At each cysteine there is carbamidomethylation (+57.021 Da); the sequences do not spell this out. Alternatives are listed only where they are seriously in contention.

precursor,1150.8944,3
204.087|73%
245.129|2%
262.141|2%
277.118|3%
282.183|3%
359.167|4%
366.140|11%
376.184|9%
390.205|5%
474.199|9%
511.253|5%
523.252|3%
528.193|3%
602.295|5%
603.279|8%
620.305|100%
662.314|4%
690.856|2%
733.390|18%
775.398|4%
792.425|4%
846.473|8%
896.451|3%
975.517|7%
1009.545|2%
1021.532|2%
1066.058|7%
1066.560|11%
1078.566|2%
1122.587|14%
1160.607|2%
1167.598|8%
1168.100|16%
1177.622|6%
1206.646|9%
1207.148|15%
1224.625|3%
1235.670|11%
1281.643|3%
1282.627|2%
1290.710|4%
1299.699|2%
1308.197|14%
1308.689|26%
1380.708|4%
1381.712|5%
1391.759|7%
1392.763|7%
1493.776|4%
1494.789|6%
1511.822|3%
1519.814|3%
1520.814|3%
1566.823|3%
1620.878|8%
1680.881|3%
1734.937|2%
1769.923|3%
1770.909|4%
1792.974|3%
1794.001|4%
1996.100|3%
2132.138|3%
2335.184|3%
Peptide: APIPEGNITQGVIFELLPFNDK, glycosylated (about 1038 Da of glycan, composition uncertain)
ID confidence: probable, 90%
Neutral mass: 3449.661 Da
Explained peaks:
262.141 y2
376.184 y3
523.252 y4
620.305 y5
733.390 y6
846.473 y7
975.517 y8
1122.587 y9
1235.670 y10
1391.759 y12
1519.814 y13
1620.878 y14
1066.058 y19++
282.183 b3
792.425 b8
1021.532 b10
1177.622 b12
1290.710 b13
1566.823 b15
1792.974 b17
602.295 y5-H2O
603.279 y5-NH3
662.314 b7-NH3
775.398 b8-NH3
1160.607 b12-NH3
204.087 HexNAc
366.140 HexHexNAc
528.193 Hex2HexNAc
1206.646 Y0++
1308.197 Y1++
245.129 PF internal
277.118 FE internal
390.205 IFE internal
474.199 PFND internal
511.253 PEGNI internal
1066.560 y19++ isotope
1207.148 Y0++ isotope
1308.689 Y1++ isotope
1392.763 y12 isotope
1520.814 y13 isotope

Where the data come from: The sample under study is from Galleria mellonella. Recorded for this sample: material: saliva; time: larva; medium: beeswax. Peptides were produced with trypsin as the protease. Note that the instrument was Q Exactive HF.